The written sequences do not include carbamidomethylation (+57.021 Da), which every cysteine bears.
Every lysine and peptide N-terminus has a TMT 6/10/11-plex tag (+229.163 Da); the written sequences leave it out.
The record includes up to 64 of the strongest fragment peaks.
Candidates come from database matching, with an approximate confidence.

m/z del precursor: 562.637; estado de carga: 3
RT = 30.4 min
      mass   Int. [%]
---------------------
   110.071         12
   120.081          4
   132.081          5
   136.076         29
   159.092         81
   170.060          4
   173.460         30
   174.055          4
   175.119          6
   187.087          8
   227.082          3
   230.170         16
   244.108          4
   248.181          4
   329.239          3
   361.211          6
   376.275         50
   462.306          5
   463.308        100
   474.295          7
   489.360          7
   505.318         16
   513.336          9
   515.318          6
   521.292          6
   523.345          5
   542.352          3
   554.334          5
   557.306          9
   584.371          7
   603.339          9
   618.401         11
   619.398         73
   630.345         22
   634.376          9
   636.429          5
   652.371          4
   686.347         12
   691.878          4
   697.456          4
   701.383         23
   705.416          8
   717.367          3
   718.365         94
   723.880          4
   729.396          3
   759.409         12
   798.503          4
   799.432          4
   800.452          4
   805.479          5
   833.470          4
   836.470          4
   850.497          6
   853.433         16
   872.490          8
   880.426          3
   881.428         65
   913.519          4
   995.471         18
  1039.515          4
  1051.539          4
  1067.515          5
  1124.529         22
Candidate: MIEDYWGVSK
Confidence: 99%
Lower-ranked matches: none
Mods: only the fixed ones
Formula: C72[13C]8H122N14[15N]2O21S
Theoretical neutral mass: 1684.8900 Da
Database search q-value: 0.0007
From protein: Dynein axonemal heavy chain 3 (DNAH3, Q8TD57)
Position in protein: 2822-2831
Protein's organism: Homo sapiens
Neutral mass: 1684.889 Da
Ions assigned:
376.275 → y1
463.308 → y2
619.398 → y4
805.479 → y5
361.211 → b1
474.295 → b2
603.339 → b3
718.365 → b4
881.428 → b5
1067.515 → b6
1124.529 → b7
853.433 → a5
1039.515 → a6
244.108 → int(WG)
136.076 → imm(Y)
159.092 → imm(W)
230.170 → whole tag

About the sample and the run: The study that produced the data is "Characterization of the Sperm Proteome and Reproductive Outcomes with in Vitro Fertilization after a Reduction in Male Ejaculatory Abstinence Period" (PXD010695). The sample was obtained from Homo sapiens. The sample: material: sperm from semen; clinical group: normal. Digestion enzyme: trypsin. Spectra from Orbitrap Fusion, fragmentation method HCD.